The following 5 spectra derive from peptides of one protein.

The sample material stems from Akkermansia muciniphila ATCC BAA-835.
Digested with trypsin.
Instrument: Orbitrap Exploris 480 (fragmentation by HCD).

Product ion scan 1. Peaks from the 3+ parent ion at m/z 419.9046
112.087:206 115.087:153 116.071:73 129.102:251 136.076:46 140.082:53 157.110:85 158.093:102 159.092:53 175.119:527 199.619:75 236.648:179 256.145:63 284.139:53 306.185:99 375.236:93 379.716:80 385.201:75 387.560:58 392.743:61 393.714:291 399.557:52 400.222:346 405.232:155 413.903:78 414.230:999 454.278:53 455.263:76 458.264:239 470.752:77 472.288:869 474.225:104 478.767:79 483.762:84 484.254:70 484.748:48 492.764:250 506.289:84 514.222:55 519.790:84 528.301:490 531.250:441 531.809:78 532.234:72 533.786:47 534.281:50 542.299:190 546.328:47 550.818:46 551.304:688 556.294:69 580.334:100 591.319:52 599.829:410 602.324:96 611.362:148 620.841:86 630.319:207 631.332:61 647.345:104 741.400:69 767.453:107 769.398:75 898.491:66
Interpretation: RWMGVRPTVR (prob. 99%)
Ion assignments: 112.087 [R-NH3 immonium]; 157.110 [y1-H2O]; 158.093 [y1-NH3]; 159.092 [W immonium]; 175.119 [y1]; 236.648 [y4++]; 306.185 [y5-NH3++]; 375.236 [y3]; 385.201 [b6-NH3++]; 392.743 [y7++]; 393.714 [b6++]; 413.903 [parent-H2O+++]; 414.230 [parent-NH3+++]; 454.278 [y4-H2O]; 455.263 [y4-NH3]; 458.264 [y8++]; 472.288 [y4]; 474.225 [b3]; 483.762 [b8-H2O++]; 484.254 [b8-NH3++]; 492.764 [b8++]; 514.222 [b4-NH3]; 531.250 [b4]; 533.786 [b9-NH3++]; 542.299 [b9++]; 551.304 [y9++]; 602.324 [a5]; 611.362 [y5-NH3]; 630.319 [b5]; 767.453 [y7-NH3]; 769.398 [b6-NH3]; 898.491 [y8-NH3]

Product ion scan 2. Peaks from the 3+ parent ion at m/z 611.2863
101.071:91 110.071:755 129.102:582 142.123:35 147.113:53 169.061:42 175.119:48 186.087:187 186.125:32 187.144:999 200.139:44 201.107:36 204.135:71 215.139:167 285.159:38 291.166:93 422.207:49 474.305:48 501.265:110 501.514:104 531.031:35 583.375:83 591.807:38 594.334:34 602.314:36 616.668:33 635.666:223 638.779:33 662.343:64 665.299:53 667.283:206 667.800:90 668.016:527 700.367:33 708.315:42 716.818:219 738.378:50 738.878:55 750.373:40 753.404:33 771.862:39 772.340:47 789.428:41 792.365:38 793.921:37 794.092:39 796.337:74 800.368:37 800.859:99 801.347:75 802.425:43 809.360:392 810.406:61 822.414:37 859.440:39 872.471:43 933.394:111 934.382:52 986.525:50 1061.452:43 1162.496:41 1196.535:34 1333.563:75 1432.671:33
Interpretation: TIGQVGNTQHMNEMSGK (prob. 99%)
Ion assignments: 101.071 [Q immonium]; 110.071 [H immonium]; 129.102 [y1-H2O]; 147.113 [y1]; 186.087 [int. GQ]; 186.125 [y2-H2O]; 187.144 [a2]; 204.135 [y2]; 215.139 [b2]; 291.166 [y3]; 422.207 [y4]; 638.779 [y11++]; 665.299 [y6]; 667.283 [y12++]; 716.818 [y13++]; 772.340 [y14-NH3++]; 796.337 [y7]; 809.360 [y15++]; 933.394 [y8]; 1061.452 [y9]; 1162.496 [y10]; 1333.563 [y12]

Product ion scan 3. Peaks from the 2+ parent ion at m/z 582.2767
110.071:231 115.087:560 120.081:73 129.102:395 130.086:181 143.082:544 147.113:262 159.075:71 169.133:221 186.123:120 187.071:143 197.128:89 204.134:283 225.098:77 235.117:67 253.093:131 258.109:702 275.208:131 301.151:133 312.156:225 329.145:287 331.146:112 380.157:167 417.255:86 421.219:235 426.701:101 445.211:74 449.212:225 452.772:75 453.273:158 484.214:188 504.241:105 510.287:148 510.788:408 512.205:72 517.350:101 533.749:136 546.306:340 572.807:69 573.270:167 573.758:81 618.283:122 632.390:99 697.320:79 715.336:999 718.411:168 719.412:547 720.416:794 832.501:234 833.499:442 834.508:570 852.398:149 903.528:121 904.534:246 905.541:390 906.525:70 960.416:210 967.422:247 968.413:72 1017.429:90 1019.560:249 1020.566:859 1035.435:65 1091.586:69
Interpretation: PVDHPNGGGEGK (prob. 99%)
Ion assignments: 110.071 [H immonium]; 129.102 [y1-H2O]; 130.086 [y1-NH3]; 147.113 [y1]; 169.133 [a2]; 186.123 [y2-H2O]; 197.128 [b2]; 204.134 [y2]; 312.156 [b3]; 421.219 [a4]; 426.701 [y9++]; 449.212 [b4]; 484.214 [y10++]; 504.241 [y6]; 533.749 [y11++]; 573.270 [parent-H2O++]; 573.758 [parent-NH3++]; 618.283 [y7]; 697.320 [y8-H2O]; 715.336 [y8]; 852.398 [y9]; 960.416 [b10]; 967.422 [y10]; 1017.429 [b11]

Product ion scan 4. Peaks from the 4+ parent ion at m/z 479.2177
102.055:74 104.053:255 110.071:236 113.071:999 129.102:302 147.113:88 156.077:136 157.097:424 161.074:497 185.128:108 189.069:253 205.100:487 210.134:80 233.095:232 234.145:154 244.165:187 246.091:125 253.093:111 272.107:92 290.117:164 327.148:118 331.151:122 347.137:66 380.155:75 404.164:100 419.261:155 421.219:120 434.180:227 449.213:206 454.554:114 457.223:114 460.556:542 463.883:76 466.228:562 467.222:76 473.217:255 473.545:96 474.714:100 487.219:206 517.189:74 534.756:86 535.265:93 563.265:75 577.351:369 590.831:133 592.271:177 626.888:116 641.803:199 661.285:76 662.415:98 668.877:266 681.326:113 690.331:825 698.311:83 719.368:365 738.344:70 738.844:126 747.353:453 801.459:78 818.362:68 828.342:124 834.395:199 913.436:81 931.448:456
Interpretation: GMTMNPVDHPN[+0.9840]GGGEGKSK (prob. 99%)
Ion assignments: 102.055 [E immonium]; 104.053 [M immonium]; 110.071 [H immonium]; 129.102 [y1-H2O]; 147.113 [y1]; 161.074 [a2]; 189.069 [b2]; 205.100 [int. MT-CO]; 210.134 [y4++]; 233.095 [int. MT]; 234.145 [y2]; 246.091 [int. MN]; 253.093 [int. DH]; 272.107 [b3-H2O]; 290.117 [b3]; 347.137 [int. TMN]; 419.261 [y4]; 449.213 [int. PVDH]; 457.223 [y10-H2O++]; 460.556 [y14+++]; 466.228 [y10++]; 474.714 [parent-H2O++++]; 517.189 [b5-H2O]; 534.756 [y11++]; 592.271 [y12++]; 641.803 [y13++]; 681.326 [y14-H2O++]; 690.331 [y14++]; 719.368 [y8]; 738.344 [y15-H2O++]; 738.844 [y15-NH3++]; 747.353 [y15++]; 828.342 [b8-H2O]; 834.395 [y9]; 913.436 [y10-H2O]; 931.448 [y10]

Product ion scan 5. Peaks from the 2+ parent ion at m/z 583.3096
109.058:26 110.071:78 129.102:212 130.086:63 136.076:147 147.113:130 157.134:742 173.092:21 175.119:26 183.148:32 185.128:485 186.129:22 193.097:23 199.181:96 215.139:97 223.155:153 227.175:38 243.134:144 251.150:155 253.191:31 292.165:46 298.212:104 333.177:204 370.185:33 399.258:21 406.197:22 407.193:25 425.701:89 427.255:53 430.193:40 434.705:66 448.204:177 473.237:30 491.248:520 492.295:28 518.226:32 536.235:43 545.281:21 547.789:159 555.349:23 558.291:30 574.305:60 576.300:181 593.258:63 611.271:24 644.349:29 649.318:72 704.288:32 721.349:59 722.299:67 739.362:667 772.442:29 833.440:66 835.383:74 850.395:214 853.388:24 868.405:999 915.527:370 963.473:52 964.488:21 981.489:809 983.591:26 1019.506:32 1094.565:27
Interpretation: ALIEYKDGEK (prob. 99%)
Ion assignments: 129.102 [y1-H2O]; 130.086 [y1-NH3]; 136.076 [Y immonium]; 147.113 [y1]; 157.134 [a2]; 185.128 [b2]; 199.181 [int. LI-CO]; 215.139 [int. IE-CO]; 227.175 [int. LI]; 243.134 [int. IE]; 292.165 [int. YK]; 298.212 [b3]; 333.177 [y3]; 370.185 [y6++]; 399.258 [a4]; 406.197 [int. IEY]; 407.193 [int. YKD]; 425.701 [y7-H2O++]; 427.255 [b4]; 430.193 [y4-H2O]; 434.705 [y7++]; 448.204 [y4]; 491.248 [y8++]; 536.235 [int. EYKD]; 547.789 [y9++]; 558.291 [y5-H2O]; 574.305 [parent-H2O++]; 576.300 [y5]; 721.349 [y6-H2O]; 739.362 [y6]; 833.440 [b7]; 850.395 [y7-H2O]; 868.405 [y7]; 963.473 [y8-H2O]; 981.489 [y8]; 1019.506 [b9]; 1094.565 [y9]

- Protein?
  Large ribosomal subunit protein uL2 (rplB, B2UMT7).

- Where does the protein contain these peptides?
  ALIEYKDGEK (92-101), TIGQVGNTQHMNEMSGK (191-207), RWMGVRPTVR (212-221), GMTMNPVDHPNGGGEGKSK (222-240), PVDHPNGGGEGK (227-238).

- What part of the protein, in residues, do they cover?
  The peptides cover 56 of the 278 residues, i.e. 20%.